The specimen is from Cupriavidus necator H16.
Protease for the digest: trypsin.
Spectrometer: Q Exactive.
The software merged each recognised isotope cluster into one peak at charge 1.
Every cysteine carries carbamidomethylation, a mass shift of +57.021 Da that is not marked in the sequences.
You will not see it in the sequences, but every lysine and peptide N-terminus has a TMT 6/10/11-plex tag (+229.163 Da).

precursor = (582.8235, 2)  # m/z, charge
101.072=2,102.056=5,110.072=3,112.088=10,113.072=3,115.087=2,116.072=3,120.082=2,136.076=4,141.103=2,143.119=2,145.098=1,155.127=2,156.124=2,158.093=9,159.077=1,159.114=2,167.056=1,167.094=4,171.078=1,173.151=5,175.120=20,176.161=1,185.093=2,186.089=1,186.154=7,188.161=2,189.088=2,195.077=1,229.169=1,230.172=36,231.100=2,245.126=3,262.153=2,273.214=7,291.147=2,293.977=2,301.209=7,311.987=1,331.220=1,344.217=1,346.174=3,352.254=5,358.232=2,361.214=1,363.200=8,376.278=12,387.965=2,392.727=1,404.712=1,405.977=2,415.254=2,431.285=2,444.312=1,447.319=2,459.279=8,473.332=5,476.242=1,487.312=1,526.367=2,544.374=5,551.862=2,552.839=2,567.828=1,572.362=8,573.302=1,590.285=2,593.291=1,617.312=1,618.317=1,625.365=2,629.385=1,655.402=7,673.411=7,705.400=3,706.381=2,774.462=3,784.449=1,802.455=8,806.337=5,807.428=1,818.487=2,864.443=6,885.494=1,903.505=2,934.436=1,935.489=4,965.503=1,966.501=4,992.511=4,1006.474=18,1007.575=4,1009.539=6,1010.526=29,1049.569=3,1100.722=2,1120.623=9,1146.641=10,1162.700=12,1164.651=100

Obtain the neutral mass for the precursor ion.
Evaluating 2 × (m/z − 1.00728) gives 1163.632 Da.

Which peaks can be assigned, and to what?
175.120 -> y1 +R | 262.153 -> y2 +S | 363.200 -> y3 +T | 593.291 -> y5 +TE | 706.381 -> y6 +L | 807.428 -> y7 +T | 864.443 -> y8 +G | 301.209 -> b1 +A | 358.232 -> b2 +G | 459.279 -> b3 +T | 572.362 -> b4 +L | 673.411 -> b5 +T | 802.455 -> b6 +E | 903.505 -> b7 +T | 158.093 -> y1-NH3 | 245.126 -> y2-NH3 | 346.174 -> y3-NH3 | 655.402 -> b5-H2O | 784.449 -> b6-H2O | 885.494 -> b7-H2O | 273.214 -> a1 | 431.285 -> a3 | 774.462 -> a6 | 1164.651 -> prec | 102.056 -> imm E | 112.088 -> imm R-NH3 | 230.172 -> intact tag

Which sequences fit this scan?
AGTLTETSR
Assignment confidence: near certain, 99%
Next best: none

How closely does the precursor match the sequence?
With a calculated m/z of 582.8247, the error comes to -2.1 ppm.

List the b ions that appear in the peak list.
b1, b2, b3, b4, b5, b6 and b7.

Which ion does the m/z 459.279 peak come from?
m/z 459.279 is b3: the first 3 residues (AGT), charge 1+.